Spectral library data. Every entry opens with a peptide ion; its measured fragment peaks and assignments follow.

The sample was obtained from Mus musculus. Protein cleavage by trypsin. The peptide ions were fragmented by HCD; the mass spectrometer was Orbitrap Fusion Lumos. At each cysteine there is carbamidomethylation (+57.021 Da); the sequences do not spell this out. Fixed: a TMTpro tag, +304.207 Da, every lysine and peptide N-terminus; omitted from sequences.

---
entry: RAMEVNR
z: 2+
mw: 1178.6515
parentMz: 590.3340
peak_list:
  112.087: 0.024  # immonium R-NH3
  157.108: 0.011  # y1-H2O+
  158.092: 0.012  # y1-NH3+
  175.119: 0.173  # y1+
  178.053: 0.011
  178.261: 0.063
  204.000: 0.020
  210.025: 0.013
  219.995: 0.010
  222.011: 0.015
  230.171: 0.017
  249.988: 0.127
  255.110: 0.010
  267.999: 0.174
  272.136: 0.030  # y2-NH3+
  281.960: 0.012
  289.162: 0.012  # y2+
  299.970: 0.011
  305.215: 0.014  # tag ion
  323.225: 0.053
  371.203: 0.016  # y3-NH3+
  382.724: 0.012
  388.230: 0.088  # y3+
  396.722: 0.033  # b4++
  419.294: 0.025
  461.315: 0.030  # b1+
  466.740: 0.018
  501.754: 0.017
  503.277: 0.026  # b6++
  503.768: 0.021
  511.792: 0.016
  512.282: 0.099
  515.326: 0.014  # b2-NH3+
  518.245: 0.043
  551.802: 0.013
  559.334: 0.015
  560.317: 0.142
  560.808: 0.025
  569.322: 0.107
  572.074: 0.015
  572.814: 0.015
  573.307: 0.044
  581.328: 0.052  # precursor-H2O++
  581.820: 1.000  # precursor-NH3++
  646.368: 0.014  # b3-NH3+
  648.313: 0.011  # y5+
  719.351: 0.064  # y6+
  747.416: 0.012
  764.440: 0.023  # a4+
  775.410: 0.058  # b4-NH3+
  792.437: 0.073  # b4+
  865.430: 0.011
  866.434: 0.011
  868.442: 0.016
  869.438: 0.022
  874.477: 0.027  # b5-NH3+
  891.506: 0.016  # b5+
  908.531: 0.015
  933.471: 0.011
  959.489: 0.030
  962.498: 0.018
  964.509: 0.021
  965.506: 0.025
  977.560: 0.039
  985.477: 0.011
  987.482: 0.011
  988.506: 0.016
  990.494: 0.012
  991.486: 0.012
  1002.498: 0.090
  1004.506: 0.060
  1005.545: 0.117  # b6+
  1006.519: 0.061
  1007.518: 0.061
  1008.513: 0.085
  1019.523: 0.043
  1021.534: 0.030
  1022.565: 0.028
  1023.551: 0.064
  1025.546: 0.039
  1033.506: 0.013
Probability: 98%

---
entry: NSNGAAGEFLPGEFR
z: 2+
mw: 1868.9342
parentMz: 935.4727
peak_list:
  102.055: 0.015  # immonium E
  103.997: 0.044
  104.000: 0.031
  104.107: 0.030
  110.071: 0.029
  112.087: 0.026  # immonium R-NH3
  115.087: 0.024
  120.081: 0.079  # immonium F
  142.317: 0.023
  155.082: 0.040
  158.092: 0.072  # y1-NH3+
  159.091: 0.024
  175.119: 0.263  # y1+
  175.157: 0.026
  178.260: 0.276
  187.072: 0.041
  190.097: 0.040
  190.423: 0.047
  190.431: 0.030
  190.533: 0.060
  190.543: 0.031
  210.026: 0.033
  230.171: 0.263
  232.177: 0.053
  258.109: 0.035  # internal-AGE
  262.155: 0.051
  284.124: 0.169  # internal-PGE
  305.161: 0.082  # y2-NH3+
  305.214: 0.133  # tag ion
  322.187: 0.500  # y2+
  323.226: 0.066
  334.140: 0.059  # internal-GEF
  374.698: 0.038
  375.201: 0.042
  380.677: 0.028
  391.263: 0.055  # a1+
  403.198: 0.048
  419.257: 0.248  # b1+
  431.193: 0.056  # internal-PGEF
  451.321: 0.055
  478.296: 0.040  # a2+
  506.290: 0.098  # b2+
  545.273: 0.084
  555.994: 0.028
  570.265: 0.038
  588.280: 0.210  # y5-NH3+
  605.305: 0.455  # y5+
  620.335: 0.091  # b3+
  637.270: 0.032
  645.035: 0.027
  677.355: 0.095  # b4+
  701.366: 0.044  # y6-NH3+
  718.391: 0.083  # y6+
  742.950: 0.033
  748.391: 0.191  # b5+
  802.408: 0.037  # b6-NH3+
  819.431: 0.094  # b6+
  865.458: 0.154  # y7+
  866.460: 0.224
  876.454: 0.057  # b7+
  926.975: 0.080
  927.463: 0.203
  950.420: 0.032
  951.382: 0.032
  977.498: 0.041  # a8+
  1005.493: 0.176  # b8+
  1051.520: 0.105  # y9+
  1052.526: 0.107  # y9+ M+1
  1122.557: 0.077  # y10+
  1123.556: 0.132
  1136.545: 0.041
  1152.564: 0.115  # b9+
  1153.563: 0.148  # b9+ M+1
  1194.598: 0.088
  1212.138: 0.034
  1250.617: 0.088  # y12+
  1251.624: 0.201
  1265.646: 0.073  # b10+
  1266.645: 0.142
  1348.636: 0.052
  1364.659: 0.050  # y13+
  1365.663: 0.092
  1392.656: 0.036
  1452.696: 0.198
  1549.714: 0.069
  1566.731: 0.076
  1632.087: 0.031
  1639.763: 0.048
  1641.777: 0.121
  1693.787: 0.059
  1695.788: 0.137
  1696.796: 0.251
  1710.812: 0.215
  1713.822: 1.000
  1714.086: 0.057
  1741.810: 0.050
Probability: 99%